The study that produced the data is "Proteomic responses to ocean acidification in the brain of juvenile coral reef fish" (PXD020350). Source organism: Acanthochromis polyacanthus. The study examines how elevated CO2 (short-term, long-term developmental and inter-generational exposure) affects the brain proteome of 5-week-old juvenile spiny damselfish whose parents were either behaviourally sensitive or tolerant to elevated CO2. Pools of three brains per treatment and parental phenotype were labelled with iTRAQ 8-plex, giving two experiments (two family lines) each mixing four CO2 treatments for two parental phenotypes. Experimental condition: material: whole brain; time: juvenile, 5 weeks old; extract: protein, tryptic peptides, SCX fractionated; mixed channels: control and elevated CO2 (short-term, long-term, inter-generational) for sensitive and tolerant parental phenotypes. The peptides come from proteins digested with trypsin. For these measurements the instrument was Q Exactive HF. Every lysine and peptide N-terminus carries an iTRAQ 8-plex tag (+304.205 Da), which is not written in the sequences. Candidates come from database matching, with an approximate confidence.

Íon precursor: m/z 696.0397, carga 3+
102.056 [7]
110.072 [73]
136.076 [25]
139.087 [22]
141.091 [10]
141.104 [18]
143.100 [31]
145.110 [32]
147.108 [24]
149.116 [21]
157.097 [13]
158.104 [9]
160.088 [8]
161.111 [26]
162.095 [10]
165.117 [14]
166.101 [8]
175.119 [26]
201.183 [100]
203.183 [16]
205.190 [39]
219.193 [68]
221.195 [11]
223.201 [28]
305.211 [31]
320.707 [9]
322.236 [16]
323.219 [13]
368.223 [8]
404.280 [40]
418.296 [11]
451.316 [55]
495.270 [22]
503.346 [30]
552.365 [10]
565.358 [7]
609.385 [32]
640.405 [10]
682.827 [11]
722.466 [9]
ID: VVHSFDMEDIGTK
Confidence in the match: 99%
Modified residues: only the fixed ones
Chemical formula: C78[13C]14H148N22[15N]2O28S
Error: -2.6 ppm
Bond coverage: 8 of 12
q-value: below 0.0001
Protein match: CDGSH iron-sulfur domain-containing protein 2 (A0A3Q1EQZ1)
Species: Acanthochromis polyacanthus
Residues the ladder does not order: S4-D6, M7-D9
Annotation:
102.056,immonium E
110.072,immonium H
305.211,cleaved tag
320.707,b3++
404.280,b1
451.316,y1
495.270,b6++
503.346,b2
552.365,y2
609.385,y3
640.405,b3
682.827,b9++
722.466,y4